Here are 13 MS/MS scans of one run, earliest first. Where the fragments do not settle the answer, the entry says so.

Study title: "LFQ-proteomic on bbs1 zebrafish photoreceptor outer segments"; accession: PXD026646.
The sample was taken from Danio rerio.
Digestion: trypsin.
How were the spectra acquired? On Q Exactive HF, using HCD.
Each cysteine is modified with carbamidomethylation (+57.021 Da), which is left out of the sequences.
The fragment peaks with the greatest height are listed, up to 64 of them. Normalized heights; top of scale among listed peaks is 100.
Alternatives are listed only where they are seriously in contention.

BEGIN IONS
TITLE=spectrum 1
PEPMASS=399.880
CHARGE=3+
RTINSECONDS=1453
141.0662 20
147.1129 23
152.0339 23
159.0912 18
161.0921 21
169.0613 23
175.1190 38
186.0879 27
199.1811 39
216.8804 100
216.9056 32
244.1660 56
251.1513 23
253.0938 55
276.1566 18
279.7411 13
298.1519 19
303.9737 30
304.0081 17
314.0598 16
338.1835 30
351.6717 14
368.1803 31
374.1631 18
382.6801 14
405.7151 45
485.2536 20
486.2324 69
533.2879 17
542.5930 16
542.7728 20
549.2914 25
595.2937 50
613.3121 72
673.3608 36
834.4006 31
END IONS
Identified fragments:
ion	m/z
y1 +K	147.1129
y2 +E	276.1566
y4 +KE	533.2879
y6 +DW	834.4006
y7 2+ +H	486.2324
y8 2+ +I	542.7728
y5-NH3 2+	351.6717
a2	199.1811
W immonium	159.0912
Peptide candidates:
* IIHDWKEEK 95%
Modified residues: none; Formula: C55H84N14O16

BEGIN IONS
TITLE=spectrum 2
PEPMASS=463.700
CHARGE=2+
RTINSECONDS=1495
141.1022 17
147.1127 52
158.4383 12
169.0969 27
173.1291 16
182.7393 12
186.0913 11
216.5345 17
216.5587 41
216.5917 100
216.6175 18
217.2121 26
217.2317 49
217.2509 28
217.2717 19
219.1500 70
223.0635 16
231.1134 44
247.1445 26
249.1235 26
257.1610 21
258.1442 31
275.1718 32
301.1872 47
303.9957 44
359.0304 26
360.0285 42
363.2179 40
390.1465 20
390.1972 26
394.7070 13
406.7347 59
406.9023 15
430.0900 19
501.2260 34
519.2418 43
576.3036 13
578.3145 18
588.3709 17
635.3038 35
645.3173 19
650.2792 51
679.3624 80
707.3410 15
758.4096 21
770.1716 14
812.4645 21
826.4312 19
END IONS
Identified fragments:
ion	m/z
y1 +K	147.1127
y2 +Q	275.1718
y3 +D	390.1972
y4 +E	519.2418
y5 +M	650.2792
y2-H2O	257.1610
y2-NH3	258.1442
y4-H2O	501.2260
b3-H2O	390.1465
a2	249.1235
Peptide candidates:
* EFMEDQK 95%
Modified residues: none; Formula: C39H59N9O15S

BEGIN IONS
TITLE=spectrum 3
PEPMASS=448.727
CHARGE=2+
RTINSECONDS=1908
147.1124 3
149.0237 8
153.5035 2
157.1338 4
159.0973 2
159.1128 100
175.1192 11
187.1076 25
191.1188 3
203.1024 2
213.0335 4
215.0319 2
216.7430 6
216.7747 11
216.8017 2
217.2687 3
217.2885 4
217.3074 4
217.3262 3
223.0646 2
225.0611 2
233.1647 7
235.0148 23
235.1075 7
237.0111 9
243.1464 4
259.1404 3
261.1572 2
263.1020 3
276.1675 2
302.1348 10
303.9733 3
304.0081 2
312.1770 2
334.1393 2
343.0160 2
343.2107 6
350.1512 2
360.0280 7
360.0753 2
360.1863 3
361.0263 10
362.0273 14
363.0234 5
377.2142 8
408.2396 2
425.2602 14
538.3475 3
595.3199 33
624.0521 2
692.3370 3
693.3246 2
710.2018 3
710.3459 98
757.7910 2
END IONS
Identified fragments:
ion	m/z
y1 +R	175.1192
y2 +T	276.1675
y3 +T	377.2142
y5 +FA	595.3199
y6 +D	710.3459
b2 +SV	187.1076
b3 +D	302.1348
y2-NH3	259.1404
y3-NH3	360.1863
y6-H2O	692.3370
y6-NH3	693.3246
a2	159.1128
TT internal	203.1024
DF-CO internal	235.1075
DF internal	263.1020
DFA internal	334.1393
Peptide candidates:
* SVDFATTR 80%

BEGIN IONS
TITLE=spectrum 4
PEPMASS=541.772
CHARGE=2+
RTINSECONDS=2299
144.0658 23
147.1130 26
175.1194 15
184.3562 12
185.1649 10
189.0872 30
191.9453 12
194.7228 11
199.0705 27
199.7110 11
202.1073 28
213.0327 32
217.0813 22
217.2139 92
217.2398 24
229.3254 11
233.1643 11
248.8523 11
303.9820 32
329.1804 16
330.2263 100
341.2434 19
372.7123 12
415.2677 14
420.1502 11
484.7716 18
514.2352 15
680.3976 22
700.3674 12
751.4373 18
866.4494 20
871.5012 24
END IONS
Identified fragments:
ion	m/z
y1 +K	147.1130
y6	680.3976
y7 +A	751.4373
y8 +D	866.4494
b2 +DT	217.0813
b2-H2O	199.0705
a2	189.0872
Peptide candidates:
* DTDAGLYTVK 85%
Modified residues: none; Formula: C47H75N11O18

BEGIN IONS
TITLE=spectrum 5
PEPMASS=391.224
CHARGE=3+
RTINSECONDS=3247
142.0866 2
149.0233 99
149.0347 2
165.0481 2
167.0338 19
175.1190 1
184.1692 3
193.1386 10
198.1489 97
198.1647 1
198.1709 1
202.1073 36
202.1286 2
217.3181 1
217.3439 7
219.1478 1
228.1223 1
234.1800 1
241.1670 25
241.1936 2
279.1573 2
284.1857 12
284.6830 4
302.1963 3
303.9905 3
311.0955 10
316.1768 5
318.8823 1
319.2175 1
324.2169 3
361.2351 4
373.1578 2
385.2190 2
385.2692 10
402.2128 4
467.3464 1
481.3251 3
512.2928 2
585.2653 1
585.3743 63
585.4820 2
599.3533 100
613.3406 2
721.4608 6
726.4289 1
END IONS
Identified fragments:
ion	m/z
y1 +R	175.1190
y4 +SHL	512.2928
y5 +T	613.3406
y6 +L	726.4289
p-H2O 3+	385.2190
Peptide candidates:
* QAFVLTSHLR 50%

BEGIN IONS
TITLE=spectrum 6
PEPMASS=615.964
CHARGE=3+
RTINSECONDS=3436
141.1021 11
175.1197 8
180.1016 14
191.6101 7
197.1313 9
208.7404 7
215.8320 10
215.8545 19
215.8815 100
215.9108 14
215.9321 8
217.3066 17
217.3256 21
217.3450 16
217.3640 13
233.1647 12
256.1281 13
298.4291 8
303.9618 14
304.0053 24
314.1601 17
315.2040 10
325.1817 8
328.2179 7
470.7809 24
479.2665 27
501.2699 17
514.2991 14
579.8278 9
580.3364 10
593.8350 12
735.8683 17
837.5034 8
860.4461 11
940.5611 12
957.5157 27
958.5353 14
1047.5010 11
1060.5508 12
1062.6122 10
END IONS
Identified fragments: -
Peptide candidates: no reliable match

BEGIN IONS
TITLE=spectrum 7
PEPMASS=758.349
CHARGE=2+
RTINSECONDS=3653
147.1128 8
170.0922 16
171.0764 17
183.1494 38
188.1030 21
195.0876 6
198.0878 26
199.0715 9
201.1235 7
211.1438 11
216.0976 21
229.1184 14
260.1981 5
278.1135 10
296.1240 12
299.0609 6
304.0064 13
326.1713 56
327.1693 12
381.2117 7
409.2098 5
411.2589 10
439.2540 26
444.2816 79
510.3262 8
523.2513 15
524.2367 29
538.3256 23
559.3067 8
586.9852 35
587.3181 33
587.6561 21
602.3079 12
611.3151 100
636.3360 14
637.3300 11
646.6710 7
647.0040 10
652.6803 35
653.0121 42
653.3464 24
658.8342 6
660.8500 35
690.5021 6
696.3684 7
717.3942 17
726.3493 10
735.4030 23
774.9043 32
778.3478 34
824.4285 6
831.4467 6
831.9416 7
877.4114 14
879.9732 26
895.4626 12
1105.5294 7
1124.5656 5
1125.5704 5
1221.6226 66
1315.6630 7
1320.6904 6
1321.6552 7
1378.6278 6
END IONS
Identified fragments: -
Peptide candidates: none found

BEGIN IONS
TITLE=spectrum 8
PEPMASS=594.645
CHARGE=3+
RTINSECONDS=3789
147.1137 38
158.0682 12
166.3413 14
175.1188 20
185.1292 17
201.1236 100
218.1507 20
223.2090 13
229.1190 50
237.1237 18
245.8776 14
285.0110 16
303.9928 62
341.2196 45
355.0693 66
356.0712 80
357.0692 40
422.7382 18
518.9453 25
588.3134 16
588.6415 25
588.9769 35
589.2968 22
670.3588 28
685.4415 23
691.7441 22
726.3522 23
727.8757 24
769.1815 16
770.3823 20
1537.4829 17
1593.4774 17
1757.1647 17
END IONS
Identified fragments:
ion	m/z
y1 +K	147.1137
y2 +A	218.1507
y7 2+	422.7382
y12 2+	670.3588
y13 2+ +D	727.8757
b2 +DL	229.1190
b13 2+	726.3522
a2	201.1236
p-H2O 3+	588.6415
p-NH3 3+	588.9769
Peptide candidates:
* DLVDHSLGTHTFQLAK 90%
Modified residues: none; Formula: C79H124N22O25

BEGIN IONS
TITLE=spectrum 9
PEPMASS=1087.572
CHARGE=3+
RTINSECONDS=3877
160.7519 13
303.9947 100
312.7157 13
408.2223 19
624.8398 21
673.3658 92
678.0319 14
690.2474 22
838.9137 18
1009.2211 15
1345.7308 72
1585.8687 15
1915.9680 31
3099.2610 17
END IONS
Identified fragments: -
Peptide candidates: unassigned

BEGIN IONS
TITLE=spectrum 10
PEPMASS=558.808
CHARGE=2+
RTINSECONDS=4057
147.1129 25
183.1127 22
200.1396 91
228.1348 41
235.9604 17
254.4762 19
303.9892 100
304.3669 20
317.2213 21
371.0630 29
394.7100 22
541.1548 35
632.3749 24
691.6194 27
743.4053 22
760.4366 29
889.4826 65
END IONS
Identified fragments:
ion	m/z
y1 +K	147.1129
y3 +AV	317.2213
y6 +MAL	632.3749
y7 +Q	760.4366
y8 +E	889.4826
b2 +NL	228.1348
y7-NH3	743.4053
a2	200.1396
Peptide candidates:
* NLEQMALAVK 95%
Modified residues: none; Formula: C48H85N13O15S

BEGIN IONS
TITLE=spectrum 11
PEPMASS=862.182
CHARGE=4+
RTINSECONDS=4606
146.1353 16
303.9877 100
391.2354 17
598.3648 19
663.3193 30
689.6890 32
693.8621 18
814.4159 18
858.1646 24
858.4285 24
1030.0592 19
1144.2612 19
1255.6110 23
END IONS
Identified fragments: -
Peptide candidates: unassigned

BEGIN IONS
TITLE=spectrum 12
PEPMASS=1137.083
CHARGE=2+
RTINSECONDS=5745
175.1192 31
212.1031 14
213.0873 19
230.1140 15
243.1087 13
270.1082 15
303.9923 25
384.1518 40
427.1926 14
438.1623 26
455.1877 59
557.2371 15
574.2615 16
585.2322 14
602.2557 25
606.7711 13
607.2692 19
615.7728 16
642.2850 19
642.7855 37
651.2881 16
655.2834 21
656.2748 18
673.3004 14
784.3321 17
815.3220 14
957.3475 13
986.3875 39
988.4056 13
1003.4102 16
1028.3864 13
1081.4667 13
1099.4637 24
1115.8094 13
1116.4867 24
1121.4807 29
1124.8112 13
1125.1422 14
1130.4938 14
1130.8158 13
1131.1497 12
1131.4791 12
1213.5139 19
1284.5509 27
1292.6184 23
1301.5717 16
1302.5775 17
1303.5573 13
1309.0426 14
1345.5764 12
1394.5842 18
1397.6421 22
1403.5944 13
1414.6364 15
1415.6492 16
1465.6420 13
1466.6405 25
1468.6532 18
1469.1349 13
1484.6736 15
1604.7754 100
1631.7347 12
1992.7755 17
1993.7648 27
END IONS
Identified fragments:
ion	m/z
y1 +R	175.1192
y11	1292.6184
y14 +PNT	1604.7754
Peptide candidates:
* AILQSGVPNTPWATVTFDEAR 35%

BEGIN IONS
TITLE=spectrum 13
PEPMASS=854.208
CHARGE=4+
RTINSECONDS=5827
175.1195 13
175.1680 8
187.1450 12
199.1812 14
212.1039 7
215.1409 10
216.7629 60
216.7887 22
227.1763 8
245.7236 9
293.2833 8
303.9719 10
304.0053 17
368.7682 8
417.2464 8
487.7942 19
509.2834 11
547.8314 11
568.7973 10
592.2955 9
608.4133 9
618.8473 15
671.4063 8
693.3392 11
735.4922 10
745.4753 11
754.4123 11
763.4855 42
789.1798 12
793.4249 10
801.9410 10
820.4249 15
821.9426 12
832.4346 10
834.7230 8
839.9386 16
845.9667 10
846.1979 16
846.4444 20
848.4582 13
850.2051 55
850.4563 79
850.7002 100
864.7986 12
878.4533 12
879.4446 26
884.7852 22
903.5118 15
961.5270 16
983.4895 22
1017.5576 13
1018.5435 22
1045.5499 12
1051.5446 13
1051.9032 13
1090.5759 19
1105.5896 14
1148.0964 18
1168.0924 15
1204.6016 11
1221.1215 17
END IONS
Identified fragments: -
Peptide candidates: not identified